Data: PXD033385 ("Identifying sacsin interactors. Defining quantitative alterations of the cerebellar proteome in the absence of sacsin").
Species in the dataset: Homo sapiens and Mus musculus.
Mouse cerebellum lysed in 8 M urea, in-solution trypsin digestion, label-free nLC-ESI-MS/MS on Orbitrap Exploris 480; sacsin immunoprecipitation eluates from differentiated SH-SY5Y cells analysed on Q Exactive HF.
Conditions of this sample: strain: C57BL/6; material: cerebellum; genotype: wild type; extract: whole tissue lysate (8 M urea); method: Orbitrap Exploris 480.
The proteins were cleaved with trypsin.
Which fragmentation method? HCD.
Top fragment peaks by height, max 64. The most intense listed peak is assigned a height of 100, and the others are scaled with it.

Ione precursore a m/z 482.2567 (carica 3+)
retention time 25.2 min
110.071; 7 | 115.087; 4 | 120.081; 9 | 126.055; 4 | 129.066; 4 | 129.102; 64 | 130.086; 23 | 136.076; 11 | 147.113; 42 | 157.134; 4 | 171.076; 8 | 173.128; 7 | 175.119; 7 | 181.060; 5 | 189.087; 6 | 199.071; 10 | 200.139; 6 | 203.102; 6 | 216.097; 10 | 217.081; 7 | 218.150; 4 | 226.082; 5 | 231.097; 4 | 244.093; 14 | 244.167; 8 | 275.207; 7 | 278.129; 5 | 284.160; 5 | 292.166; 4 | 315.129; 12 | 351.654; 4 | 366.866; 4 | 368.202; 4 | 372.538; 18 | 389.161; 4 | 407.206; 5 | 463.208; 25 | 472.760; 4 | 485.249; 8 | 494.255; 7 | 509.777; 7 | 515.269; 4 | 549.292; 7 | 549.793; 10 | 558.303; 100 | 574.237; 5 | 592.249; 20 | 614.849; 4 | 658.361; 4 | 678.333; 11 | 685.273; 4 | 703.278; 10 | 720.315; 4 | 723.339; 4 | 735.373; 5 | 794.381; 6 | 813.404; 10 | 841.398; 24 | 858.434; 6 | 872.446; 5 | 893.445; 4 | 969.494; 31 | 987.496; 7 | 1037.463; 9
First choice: ESIPNRFYYKK
How sure: secure, 99%
Also possible: -
Calculated monoisotopic mass: 1443.7510 Da; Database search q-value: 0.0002; Protein match: Glycerophosphocholine cholinephosphodiesterase ENPP6 (Enpp6, Q8BGN3); Taxon: Mus musculus; Neutral mass: 1443.748 Da
Labelled peaks: 558.303: y8^2, 129.102: y1-H2O, 147.113: y1, 841.398: PNRFYY internal, 130.086: y1-NH3, 372.538: y8^3, 136.076: imm(Y), 678.333: PNRFY internal, 549.793: y8-NH3^2, 199.071: b2-H2O, 120.081: imm(F), 509.777: y7^2, 217.081: b2, 275.207: y2, 189.087: a2, 614.849: y9^2, 368.202: PNR internal, 658.361: y10^2, 515.269: PNRF internal